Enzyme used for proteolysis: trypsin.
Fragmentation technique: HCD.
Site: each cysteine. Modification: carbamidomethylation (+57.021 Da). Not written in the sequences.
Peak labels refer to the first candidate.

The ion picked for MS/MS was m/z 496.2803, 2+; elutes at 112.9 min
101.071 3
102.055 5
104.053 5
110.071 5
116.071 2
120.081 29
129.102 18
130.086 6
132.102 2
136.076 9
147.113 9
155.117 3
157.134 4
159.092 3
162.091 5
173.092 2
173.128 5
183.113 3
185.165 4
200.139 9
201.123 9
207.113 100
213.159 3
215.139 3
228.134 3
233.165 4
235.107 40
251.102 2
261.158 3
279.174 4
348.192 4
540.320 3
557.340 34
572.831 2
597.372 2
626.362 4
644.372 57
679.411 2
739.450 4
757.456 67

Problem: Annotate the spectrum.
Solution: 120.081 -> Imm-F; 132.102 -> y1; 173.092 -> int TA; 173.128 -> int LS-CO; 183.113 -> int LS-H2O; 201.123 -> int LS; 207.113 -> a2; 233.165 -> int FL-CO; 235.107 -> b2; 261.158 -> int FL; 279.174 -> y5 2+; 348.192 -> b3; 557.340 -> y5; 626.362 -> y6-H2O; 644.372 -> y6; 739.450 -> y7-H2O; 757.456 -> y7

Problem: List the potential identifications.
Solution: SFLSPRTAL
Confidence: probable, 95%
Runners-up: n/a